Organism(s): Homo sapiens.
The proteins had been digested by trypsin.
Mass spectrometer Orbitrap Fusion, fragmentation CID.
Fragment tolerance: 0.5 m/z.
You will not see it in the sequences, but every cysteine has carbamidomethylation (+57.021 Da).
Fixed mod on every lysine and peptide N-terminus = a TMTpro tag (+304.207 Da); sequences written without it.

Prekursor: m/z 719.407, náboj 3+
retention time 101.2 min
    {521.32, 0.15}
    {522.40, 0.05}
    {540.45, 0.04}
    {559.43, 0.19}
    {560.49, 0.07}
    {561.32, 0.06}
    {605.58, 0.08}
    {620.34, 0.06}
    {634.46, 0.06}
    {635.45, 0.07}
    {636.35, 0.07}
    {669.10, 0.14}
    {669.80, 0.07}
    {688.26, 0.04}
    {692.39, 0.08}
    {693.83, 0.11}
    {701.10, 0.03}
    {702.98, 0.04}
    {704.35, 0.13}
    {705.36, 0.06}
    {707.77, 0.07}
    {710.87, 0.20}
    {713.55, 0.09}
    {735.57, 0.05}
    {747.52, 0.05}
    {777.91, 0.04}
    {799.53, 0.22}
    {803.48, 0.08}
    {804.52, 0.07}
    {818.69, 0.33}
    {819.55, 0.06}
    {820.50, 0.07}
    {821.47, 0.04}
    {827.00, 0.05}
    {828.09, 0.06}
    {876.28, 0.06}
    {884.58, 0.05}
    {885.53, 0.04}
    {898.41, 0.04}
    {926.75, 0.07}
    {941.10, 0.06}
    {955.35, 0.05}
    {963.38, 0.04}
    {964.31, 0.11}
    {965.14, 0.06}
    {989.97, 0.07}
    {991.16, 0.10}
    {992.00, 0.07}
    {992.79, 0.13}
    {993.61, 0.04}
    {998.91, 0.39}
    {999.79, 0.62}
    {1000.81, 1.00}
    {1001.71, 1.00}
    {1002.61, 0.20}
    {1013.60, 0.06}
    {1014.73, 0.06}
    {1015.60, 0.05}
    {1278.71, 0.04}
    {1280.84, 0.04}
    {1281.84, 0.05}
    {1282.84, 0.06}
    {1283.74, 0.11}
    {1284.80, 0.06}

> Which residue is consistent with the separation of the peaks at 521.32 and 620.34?
That is a gap of 99.02, so it matches valine (V) (residue mass 99.07).

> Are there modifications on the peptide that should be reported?
No.

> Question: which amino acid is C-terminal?
Arginine, written R.

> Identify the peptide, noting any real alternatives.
{"TDVAESEKEGLLTR": "high"}

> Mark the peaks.
521.32	b2
522.40	b2 13C
559.43	y5
560.49	y5 13C
620.34	b3
669.10	y9++
688.26	y6
713.55	p-H2O+++
799.53	b9++
818.69	y12++
820.50	b5
821.47	b5 13C
828.09	b10++
884.58	b11++
941.10	b12++

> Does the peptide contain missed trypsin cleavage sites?
Yes, 1: after K8.

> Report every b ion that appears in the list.
b2, b3, b5, b9, b10, b11 and b12.

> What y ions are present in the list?
y5, y6, y9 and y12.

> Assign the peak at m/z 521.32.
m/z 521.32: b2, the first 2 residues (TD), charge 1+.